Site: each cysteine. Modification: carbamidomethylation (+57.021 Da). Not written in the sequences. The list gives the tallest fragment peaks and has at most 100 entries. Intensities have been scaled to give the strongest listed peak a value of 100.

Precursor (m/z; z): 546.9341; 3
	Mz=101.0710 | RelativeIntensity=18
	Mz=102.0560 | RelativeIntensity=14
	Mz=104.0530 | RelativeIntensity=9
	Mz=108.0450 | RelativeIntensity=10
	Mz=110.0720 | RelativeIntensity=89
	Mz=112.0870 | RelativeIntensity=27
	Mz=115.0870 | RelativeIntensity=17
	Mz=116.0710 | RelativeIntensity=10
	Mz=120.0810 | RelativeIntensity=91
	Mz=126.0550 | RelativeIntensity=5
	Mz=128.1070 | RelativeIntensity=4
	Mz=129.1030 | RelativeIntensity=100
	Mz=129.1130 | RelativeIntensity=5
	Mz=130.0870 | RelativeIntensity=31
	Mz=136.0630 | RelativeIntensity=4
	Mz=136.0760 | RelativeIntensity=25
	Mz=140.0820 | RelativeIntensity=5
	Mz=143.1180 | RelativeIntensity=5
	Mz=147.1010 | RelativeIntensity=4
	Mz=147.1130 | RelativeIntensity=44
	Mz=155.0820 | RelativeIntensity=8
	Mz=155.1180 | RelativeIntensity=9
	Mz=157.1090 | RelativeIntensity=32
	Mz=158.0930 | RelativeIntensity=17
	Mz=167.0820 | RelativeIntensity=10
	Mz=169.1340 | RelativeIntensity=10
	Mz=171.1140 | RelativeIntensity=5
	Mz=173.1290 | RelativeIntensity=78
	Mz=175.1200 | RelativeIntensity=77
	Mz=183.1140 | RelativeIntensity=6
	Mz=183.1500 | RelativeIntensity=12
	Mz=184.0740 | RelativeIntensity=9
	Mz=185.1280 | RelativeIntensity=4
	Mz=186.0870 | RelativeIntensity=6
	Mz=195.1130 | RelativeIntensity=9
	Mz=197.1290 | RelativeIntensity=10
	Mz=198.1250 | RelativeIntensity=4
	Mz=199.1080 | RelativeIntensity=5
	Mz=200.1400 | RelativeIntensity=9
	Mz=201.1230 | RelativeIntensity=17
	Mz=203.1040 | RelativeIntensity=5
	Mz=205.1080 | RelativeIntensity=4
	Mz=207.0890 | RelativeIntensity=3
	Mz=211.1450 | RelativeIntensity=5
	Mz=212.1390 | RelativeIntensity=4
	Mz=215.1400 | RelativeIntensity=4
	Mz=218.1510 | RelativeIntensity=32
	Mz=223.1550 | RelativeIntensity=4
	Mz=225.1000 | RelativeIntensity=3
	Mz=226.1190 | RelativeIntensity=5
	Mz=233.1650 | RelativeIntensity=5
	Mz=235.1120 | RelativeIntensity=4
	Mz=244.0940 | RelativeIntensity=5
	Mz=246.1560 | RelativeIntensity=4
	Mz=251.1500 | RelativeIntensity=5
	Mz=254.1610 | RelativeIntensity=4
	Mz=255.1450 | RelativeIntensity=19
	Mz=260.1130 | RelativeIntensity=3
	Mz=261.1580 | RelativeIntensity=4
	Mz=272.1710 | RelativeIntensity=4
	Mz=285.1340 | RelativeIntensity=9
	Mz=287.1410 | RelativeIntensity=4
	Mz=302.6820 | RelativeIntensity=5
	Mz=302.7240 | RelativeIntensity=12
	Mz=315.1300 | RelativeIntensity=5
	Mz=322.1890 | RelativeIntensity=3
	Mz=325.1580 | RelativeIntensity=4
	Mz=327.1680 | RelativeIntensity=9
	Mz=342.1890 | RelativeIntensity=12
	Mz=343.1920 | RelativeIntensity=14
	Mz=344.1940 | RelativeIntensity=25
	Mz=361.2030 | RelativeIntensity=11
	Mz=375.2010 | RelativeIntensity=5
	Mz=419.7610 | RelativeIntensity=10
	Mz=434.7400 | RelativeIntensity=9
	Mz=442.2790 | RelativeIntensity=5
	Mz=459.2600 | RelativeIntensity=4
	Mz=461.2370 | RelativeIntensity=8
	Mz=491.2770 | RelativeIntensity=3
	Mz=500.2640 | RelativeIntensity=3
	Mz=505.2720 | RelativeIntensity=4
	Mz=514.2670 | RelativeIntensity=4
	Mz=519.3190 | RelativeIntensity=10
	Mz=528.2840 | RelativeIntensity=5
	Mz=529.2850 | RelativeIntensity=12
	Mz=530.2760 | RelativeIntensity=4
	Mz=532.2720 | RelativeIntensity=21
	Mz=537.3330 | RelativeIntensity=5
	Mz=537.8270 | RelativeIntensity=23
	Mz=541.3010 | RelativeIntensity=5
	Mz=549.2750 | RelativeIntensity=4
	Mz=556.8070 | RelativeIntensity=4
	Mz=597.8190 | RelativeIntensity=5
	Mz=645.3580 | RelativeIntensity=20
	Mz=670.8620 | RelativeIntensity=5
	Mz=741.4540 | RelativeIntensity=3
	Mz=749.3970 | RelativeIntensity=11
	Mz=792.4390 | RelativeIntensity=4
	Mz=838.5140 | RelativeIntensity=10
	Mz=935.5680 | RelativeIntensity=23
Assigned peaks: 147.1130: y1+, 218.1510: y2+, 461.2370: y4+, 532.2720: y5+, 645.3580: y6+, 792.4390: y7+, 201.1230: b2+, 129.1030: y1-H2O+, 130.0870: y1-NH3+, 200.1400: y2-H2O+, 670.8620: y12-H3PO4++, 183.1140: b2-H2O+, 749.3970: b7-H3PO4+, 375.2010: b7-H3PO4++, 505.2720: b9-H3PO4++, 597.8190: b11-H3PO4++, 173.1290: a2+, 514.2670: prec-H3PO4+++, 315.1300: ANE internal, 102.0560: immonium E, 110.0720: immonium H, 120.0810: immonium F
Interpretation: TVS[Phospho]KVDHFLANEAK - fairly high; or T[Phospho]VSKVDHFLANEAK - very low
Molecular formula: C69H112N19O25P; Calculated mass: 1637.7814 Da; Matched intensity: 45%; Bond coverage: 7 of 13; Protein: 6-phosphogluconate dehydrogenase, decarboxylating (ppm-2, Q7SFZ4); Residues: 37-50; Organism: Neurospora crassa; Precursor neutral mass: 1637.780 Da

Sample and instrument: Sample from Neurospora crassa. Sample conditions: strain: FGSC 2489; genotype: wild type; medium: Vogel's salts, pre-grown on 2% sucrose; treatment: D-xylose; dose: 2 mM; time: 2 minute; extract: IMAC phosphopeptide enrichment. Peptides were generated by digestion with trypsin. For these measurements the instrument was Q Exactive.